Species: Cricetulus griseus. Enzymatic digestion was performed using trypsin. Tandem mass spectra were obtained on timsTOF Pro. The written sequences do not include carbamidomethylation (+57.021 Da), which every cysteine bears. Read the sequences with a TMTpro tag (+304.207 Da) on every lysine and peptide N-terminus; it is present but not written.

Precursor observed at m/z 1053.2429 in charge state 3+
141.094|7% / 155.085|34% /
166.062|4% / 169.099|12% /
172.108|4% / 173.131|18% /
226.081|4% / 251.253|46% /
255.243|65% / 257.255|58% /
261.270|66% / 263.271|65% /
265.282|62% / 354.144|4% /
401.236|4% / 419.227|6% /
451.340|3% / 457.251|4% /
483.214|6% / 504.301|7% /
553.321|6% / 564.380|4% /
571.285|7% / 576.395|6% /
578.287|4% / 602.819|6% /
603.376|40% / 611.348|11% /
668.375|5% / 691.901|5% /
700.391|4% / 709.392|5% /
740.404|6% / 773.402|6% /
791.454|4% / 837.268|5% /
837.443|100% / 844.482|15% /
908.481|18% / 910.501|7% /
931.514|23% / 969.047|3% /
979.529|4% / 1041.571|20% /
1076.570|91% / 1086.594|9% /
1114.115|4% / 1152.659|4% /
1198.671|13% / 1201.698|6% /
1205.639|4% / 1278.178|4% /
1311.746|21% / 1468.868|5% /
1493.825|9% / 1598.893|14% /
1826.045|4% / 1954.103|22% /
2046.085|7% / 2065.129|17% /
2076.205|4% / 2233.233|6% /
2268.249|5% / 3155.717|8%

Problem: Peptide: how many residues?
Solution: It contains 25 residues.

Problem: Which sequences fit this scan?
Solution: AQVPGSSPGLLSLSLNQQPAAPECK (prob. 99%)

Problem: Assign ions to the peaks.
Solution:
mz,ion
837.44,y4
1076.57,y7
603.38,b3
931.51,b7
1954.10,b17
1311.75,b11
908.48,y5
2065.13,b18-17
844.48,b6
1598.89,b14
1198.67,b10
611.35,y2
504.30,b2
419.23,y4(2+)
602.82,y8(2+)
740.40,y3
2233.23,b20-17
1114.12,y18(2+)
1826.05,b16
979.53,y6
401.24,LSLS internal
1278.18,y22(2+)

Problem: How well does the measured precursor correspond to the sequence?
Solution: Theory gives m/z 1053.2439; the error is then -0.9 ppm.

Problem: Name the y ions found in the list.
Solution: y2, y3, y4, y5, y6, y7, y8, y18 and y22.

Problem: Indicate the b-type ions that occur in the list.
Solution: b2, b3, b6, b7, b10, b11, b14, b16 and b17.

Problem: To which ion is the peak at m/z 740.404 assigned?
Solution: Ion: y3. m/z: 740.404. Corresponds to the last 3 residues (ECK), charge 1+.